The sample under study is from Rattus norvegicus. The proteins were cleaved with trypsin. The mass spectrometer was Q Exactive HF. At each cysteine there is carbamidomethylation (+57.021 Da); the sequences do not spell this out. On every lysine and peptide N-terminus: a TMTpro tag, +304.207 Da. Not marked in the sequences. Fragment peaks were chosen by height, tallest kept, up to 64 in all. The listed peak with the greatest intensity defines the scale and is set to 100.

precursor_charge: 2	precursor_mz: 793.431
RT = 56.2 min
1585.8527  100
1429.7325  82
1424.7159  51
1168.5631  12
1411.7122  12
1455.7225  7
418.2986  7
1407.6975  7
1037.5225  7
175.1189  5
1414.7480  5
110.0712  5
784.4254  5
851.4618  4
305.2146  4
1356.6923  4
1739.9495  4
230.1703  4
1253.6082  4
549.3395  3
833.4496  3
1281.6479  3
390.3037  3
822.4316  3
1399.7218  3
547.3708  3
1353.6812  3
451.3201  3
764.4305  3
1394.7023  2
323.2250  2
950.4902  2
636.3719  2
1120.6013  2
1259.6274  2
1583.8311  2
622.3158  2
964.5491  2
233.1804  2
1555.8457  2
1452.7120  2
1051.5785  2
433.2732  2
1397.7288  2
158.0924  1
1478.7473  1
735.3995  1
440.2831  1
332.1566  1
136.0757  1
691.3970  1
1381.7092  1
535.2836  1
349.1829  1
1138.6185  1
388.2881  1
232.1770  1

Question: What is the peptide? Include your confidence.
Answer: LMSQSLSSVSSR - almost certain, 99%

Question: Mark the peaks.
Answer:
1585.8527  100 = prec+
1429.7325  82 = ?
1424.7159  51 = ?
1168.5631  12 = y11+
1411.7122  12 = ?
1455.7225  7 = ?
418.2986  7 = b1+
1407.6975  7 = ?
1037.5225  7 = y10+
175.1189  5 = y1+
1414.7480  5 = ?
110.0712  5 = ?
784.4254  5 = prec-H2O++
851.4618  4 = b5+
305.2146  4 = tag ion
1356.6923  4 = ?
1739.9495  4 = ?
230.1703  4 = ?
1253.6082  4 = ?
549.3395  3 = b2+
833.4496  3 = b5-H2O+
1281.6479  3 = ?
390.3037  3 = a1+
822.4316  3 = y8+
1399.7218  3 = ?
547.3708  3 = ?
1353.6812  3 = ?
451.3201  3 = ?
764.4305  3 = b4+
1394.7023  2 = ?
323.2250  2 = ?
950.4902  2 = y9+
636.3719  2 = b3+
1120.6013  2 = b8-H2O+
1259.6274  2 = ?
1583.8311  2 = ?
622.3158  2 = y6+
964.5491  2 = b6+
233.1804  2 = ?
1555.8457  2 = ?
1452.7120  2 = ?
1051.5785  2 = b7+
433.2732  2 = ?
1397.7288  2 = ?
158.0924  1 = y1-NH3+
1478.7473  1 = ?
735.3995  1 = y7+
440.2831  1 = ?
332.1566  1 = y3-NH3+
136.0757  1 = ?
691.3970  1 = ?
1381.7092  1 = ?
535.2836  1 = y5+
349.1829  1 = y3+
1138.6185  1 = b8+
388.2881  1 = ?
232.1770  1 = ?

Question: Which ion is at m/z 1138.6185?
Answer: The peak at m/z 1138.6185 is assigned to b8+, which represents the first 8 residues (LMSQSLSS), charge 1+.

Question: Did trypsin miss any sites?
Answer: Missed cleavages: none.